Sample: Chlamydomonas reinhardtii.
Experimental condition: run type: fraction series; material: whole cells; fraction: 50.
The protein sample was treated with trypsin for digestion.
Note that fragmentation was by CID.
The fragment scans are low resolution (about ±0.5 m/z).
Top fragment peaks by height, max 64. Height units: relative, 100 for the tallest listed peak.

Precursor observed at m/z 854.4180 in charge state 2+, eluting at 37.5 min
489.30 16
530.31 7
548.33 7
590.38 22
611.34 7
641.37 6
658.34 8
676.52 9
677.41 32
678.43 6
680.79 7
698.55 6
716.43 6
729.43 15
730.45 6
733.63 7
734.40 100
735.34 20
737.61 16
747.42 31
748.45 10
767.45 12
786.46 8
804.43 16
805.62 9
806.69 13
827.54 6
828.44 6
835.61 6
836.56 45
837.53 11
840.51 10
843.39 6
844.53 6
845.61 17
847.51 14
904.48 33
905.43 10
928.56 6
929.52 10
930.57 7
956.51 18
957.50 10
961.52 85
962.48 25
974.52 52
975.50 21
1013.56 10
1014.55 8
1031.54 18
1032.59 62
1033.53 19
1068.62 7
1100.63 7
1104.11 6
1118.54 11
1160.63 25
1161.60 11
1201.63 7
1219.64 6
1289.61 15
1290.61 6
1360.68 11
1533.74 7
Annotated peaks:
489.30 → y4
590.38 → y5 +T
677.41 → y6 +S
734.40 → y7 +G
847.51 → y8 +L
904.48 → y9 +G
961.52 → y10 +G
1032.59 → y11 +A
1160.63 → y12 +Q
1289.61 → y13 +E
1360.68 → y14 +A
680.79 → y14++
737.61 → y15++ +I
548.33 → b5
676.52 → b6 +Q
747.42 → b7 +A
804.43 → b8 +G
974.52 → b10 +GL
1031.54 → b11 +G
1118.54 → b12 +S
1219.64 → b13 +T
1533.74 → b16 +GQE
716.43 → y7-H2O
530.31 → b5-H2O
658.34 → b6-H2O
729.43 → b7-H2O
786.46 → b8-H2O
843.39 → b9-H2O
956.51 → b10-H2O
1013.56 → b11-H2O
1100.63 → b12-H2O
1201.63 → b13-H2O
845.61 → prec-H2O++
678.43 → y6 iso1
735.34 → y7 iso1
748.45 → b7 iso1
805.62 → b8 iso1
905.43 → y9 iso1
962.48 → y10 iso1
975.50 → b10 iso1
1033.53 → y11 iso1
1161.60 → y12 iso1
1290.61 → y13 iso1
Proposed peptide: SFIAEQAGGLGSTGQER
Match confidence: very strong
PTMs: none; Precursor mass error: -0.5 ppm; Share of listed intensity explained: 81%; Bond coverage: 13 of 16; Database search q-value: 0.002; Taxon: Chlamydomonas reinhardtii